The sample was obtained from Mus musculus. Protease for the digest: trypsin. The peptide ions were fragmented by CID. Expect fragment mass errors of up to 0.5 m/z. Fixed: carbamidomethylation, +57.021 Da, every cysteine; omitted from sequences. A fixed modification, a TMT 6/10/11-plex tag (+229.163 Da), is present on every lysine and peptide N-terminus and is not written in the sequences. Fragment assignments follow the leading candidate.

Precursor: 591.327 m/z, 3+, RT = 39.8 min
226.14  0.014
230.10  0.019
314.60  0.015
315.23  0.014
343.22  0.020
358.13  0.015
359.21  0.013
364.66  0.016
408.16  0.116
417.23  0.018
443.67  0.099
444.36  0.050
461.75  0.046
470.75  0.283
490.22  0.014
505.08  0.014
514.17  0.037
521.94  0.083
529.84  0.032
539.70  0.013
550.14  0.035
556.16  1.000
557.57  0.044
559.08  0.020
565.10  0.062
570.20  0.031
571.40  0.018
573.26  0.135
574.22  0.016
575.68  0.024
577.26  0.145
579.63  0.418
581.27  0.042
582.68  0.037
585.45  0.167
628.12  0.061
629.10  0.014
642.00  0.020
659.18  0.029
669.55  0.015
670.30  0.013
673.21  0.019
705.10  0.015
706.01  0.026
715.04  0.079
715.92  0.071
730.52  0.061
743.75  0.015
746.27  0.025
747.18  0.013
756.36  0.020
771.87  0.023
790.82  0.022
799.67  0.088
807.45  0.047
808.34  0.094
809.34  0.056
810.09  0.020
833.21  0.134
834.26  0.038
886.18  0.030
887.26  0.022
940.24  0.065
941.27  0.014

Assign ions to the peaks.
730.52	y8
443.67	y9 2+ +R
343.22	b1 +I
577.26	b3 +FS
521.94	b7 2+
799.67	b14 2+
585.45	precursor-H2O 3+

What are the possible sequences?
IFSPPDRGPAAATSR
ID confidence: very strong
Other contenders: none

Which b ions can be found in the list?
b1, b3, b7 and b14.

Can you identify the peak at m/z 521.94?
The peak at m/z 521.94 is b7 2+: the first 7 residues (IFSPPDR), charge 2+.

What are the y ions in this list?
y8 and y9.

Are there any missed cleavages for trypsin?
Yes; the enzyme missed 1, after R7.